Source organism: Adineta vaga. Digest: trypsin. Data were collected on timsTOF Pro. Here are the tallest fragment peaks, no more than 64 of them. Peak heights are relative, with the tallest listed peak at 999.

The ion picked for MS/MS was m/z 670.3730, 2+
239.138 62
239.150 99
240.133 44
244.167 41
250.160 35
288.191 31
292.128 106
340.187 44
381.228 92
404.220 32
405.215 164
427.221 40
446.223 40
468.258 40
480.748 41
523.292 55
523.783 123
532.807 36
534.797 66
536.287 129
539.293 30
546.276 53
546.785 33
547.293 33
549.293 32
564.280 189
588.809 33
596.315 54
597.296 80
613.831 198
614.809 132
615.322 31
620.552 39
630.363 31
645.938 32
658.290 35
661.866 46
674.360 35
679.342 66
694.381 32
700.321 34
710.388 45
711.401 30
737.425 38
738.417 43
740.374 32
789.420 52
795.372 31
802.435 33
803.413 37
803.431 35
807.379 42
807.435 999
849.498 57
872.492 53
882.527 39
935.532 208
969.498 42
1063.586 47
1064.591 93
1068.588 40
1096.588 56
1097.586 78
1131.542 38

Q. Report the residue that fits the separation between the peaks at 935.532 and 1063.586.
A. The two peaks differ by 128.054; this matches glutamine (Q), residue mass 128.059.

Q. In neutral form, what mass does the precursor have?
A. M = (m/z − 1.00728) × 2 = 1338.731 Da.

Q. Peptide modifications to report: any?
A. No, there is none to report.

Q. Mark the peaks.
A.
  807.435 y7
  935.532 y8
  613.831 y10++
  564.280 internal-PLESH
  405.215 b3
  523.783 y9-NH3++
  292.128 internal-YQ
  381.228 y3
  597.296 y5
  1096.588 b9
  523.292 y9-H2O++
  872.492 b7
  789.420 y7-H2O
  1063.586 y9
  661.866 parent-NH3++
  710.388 y6
  340.187 internal-PLE
  244.167 y2
  468.258 y4
  427.221 internal-PLES
  1068.588 a9
  588.809 b10-NH3++
  404.220 y7++
  630.363 b5

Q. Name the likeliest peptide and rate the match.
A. LYQKPLESHPK, 0.99

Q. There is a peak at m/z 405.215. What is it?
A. Peak at m/z 405.215, assigned b3: the first 3 residues (LYQ), charge 1+.